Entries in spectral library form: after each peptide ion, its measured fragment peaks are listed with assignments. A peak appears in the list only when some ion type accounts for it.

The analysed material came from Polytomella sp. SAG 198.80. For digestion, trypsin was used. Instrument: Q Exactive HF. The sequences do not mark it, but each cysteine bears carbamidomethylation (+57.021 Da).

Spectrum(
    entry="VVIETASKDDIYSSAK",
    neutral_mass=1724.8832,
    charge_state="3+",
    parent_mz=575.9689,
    mass=[898.416, 1113.545, 1285.611, 1184.572, 764.374, 643.318, 1026.502, 707.836, 668.365, 783.384, 555.278, 699.338, 326.171, 171.149, 698.831, 392.214, 129.102, 199.144, 592.795, 634.311, 147.113, 344.184, 136.076, 130.086, 755.372],
    rel=[100, 92, 84, 61, 61, 51, 43, 37, 33, 33, 31, 30, 30, 27, 19, 16, 16, 15, 15, 15, 14, 13, 13, 9, 8],
    ion=["y8", "y10", "y12", "y11", "y14(2+)", "y12(2+)", "y9", "y13(2+)", "y6", "y7", "y5", "y13-NH3(2+)", "y6-NH3(2+)", "a2", "y13-H2O(2+)", "y4", "y1-H2O", "b2", "y11(2+)", "y12-H2O(2+)", "y1", "int IET", "imm(Y)", "y1-NH3", "y14-H2O(2+)"]
)
Conf.: 99%

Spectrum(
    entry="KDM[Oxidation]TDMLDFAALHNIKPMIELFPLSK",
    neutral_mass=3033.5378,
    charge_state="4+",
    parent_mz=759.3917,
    mass=[966.391, 1174.655, 833.466, 444.282, 738.278, 810.360, 946.549, 1077.601, 866.900, 607.238, 556.315, 704.429, 591.351, 120.081, 234.145, 129.103, 471.226, 365.191, 436.231, 298.177, 183.150, 147.113, 426.273, 245.129, 252.109, 110.072, 263.068, 211.145, 243.134, 130.086, 261.158],
    rel=[100, 98, 73, 60, 32, 31, 28, 20, 18, 14, 14, 14, 14, 12, 11, 8, 8, 5, 5, 4, 4, 4, 4, 4, 3, 3, 3, 3, 2, 2, 2],
    ion=["b8", "y10", "y7", "y4", "b6", "b14(2+)", "y8", "y9", "b15(2+)", "b5", "y14(3+)", "y6", "y5", "imm(F)", "y2", "y1-H2O", "int PMIE", "int LHN", "int ALHN", "int PLS", "int PL-CO", "y1", "y4-H2O", "int ML", "int HN", "imm(H)", "int DM[Oxidation]", "int PL", "int IE", "y1-NH3", "int LF"]
)
Conf.: 95%

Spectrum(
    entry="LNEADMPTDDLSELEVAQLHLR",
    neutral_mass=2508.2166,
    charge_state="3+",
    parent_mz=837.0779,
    mass=[1294.710, 965.549, 1078.635, 1207.676, 737.439, 918.479, 1407.805, 1637.832, 1522.813, 429.160, 983.987, 666.403, 542.247, 909.466, 538.345, 425.261, 228.134, 357.175, 244.092, 314.133, 629.273, 948.522, 175.118, 819.429],
    rel=[100, 64, 54, 43, 38, 35, 25, 20, 17, 16, 14, 11, 8, 8, 7, 7, 5, 5, 3, 3, 3, 3, 3, 3],
    ion=["y11", "y8", "y9", "y10", "y6", "y16(2+)", "y12", "y14", "y13", "int PTDD", "y17(2+)", "y5", "int PTDDL", "y16-H2O(2+)", "y4", "y3", "b2", "b3", "int NE", "int PTD", "int PTDDLS", "y8-NH3", "y1", "y14(2+)"]
)
Conf.: 99%

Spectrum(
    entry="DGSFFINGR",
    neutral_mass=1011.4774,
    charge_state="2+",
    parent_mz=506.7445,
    mass=[606.333, 753.401, 459.265, 346.181, 840.427, 120.080, 589.304, 260.086, 175.118, 329.155, 207.112, 173.055, 267.147, 389.143, 442.237, 295.143, 145.060, 235.106],
    rel=[100, 49, 44, 13, 11, 8, 5, 5, 5, 4, 4, 3, 3, 3, 2, 1, 1, 1],
    ion=["y5", "y6", "y4", "y3", "y7", "imm(F)", "y5-NH3", "b3", "y1", "y3-NH3", "int SF-CO", "b2", "int FF-CO", "b4-H2O", "y4-NH3", "int FF", "a2", "int SF"]
)
Conf.: 99%

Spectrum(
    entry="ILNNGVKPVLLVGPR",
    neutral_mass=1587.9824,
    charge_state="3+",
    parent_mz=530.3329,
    mass=[850.547, 978.642, 738.456, 681.911, 428.259, 654.429, 541.345, 1134.726, 199.180, 624.892, 329.191, 286.113, 673.399, 935.562, 175.118, 229.092, 489.825, 753.493, 312.165, 227.175, 438.305],
    rel=[100, 33, 12, 11, 11, 9, 9, 7, 5, 5, 5, 5, 4, 4, 3, 3, 3, 2, 2, 2, 1],
    ion=["y8", "y9", "y14(2+)", "y13(2+)", "y4", "y6", "y5", "y11", "a2", "y12(2+)", "y3", "int NNG", "y13-NH3(2+)", "b9", "y1", "int NN", "y9(2+)", "y7", "y3-NH3", "b2", "int KPVL"]
)
Conf.: 99%